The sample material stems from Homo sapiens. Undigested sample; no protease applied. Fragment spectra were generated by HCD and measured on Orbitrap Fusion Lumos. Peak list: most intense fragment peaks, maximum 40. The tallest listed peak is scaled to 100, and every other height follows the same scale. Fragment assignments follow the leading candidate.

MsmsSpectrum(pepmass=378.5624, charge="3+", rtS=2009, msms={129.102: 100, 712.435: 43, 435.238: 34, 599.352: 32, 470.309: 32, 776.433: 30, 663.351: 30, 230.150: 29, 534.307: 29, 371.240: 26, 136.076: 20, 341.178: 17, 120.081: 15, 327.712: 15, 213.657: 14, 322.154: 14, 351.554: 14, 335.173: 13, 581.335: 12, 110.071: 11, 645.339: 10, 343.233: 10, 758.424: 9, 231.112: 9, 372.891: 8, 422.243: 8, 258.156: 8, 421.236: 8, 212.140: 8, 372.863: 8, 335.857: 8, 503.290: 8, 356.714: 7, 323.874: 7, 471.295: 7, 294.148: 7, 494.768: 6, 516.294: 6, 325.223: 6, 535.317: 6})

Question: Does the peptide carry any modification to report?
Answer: Yes, it is modified: oxidation on M9.

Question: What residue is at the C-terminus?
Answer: Residue: methionine (M).

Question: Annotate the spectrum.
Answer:
y2	322.154
y3	435.238
y4	534.307
y5	663.351
y6	776.433
y8²⁺	503.290
b2	230.150
y2-CH4SO	258.156
y3-CH4SO	371.240
y4-CH4SO	470.309
y4-H2O	516.294
y5-CH4SO	599.352
y5-H2O	645.339
y6-CH4SO	712.435
y6-H2O	758.424
y8-CH4SO²⁺	471.295
b2-H2O	212.140
int TKI-H2O	325.223
int TKI	343.233

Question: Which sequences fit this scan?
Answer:
1) KTKIEVIRM[+15.9949]	fairly confident, 95%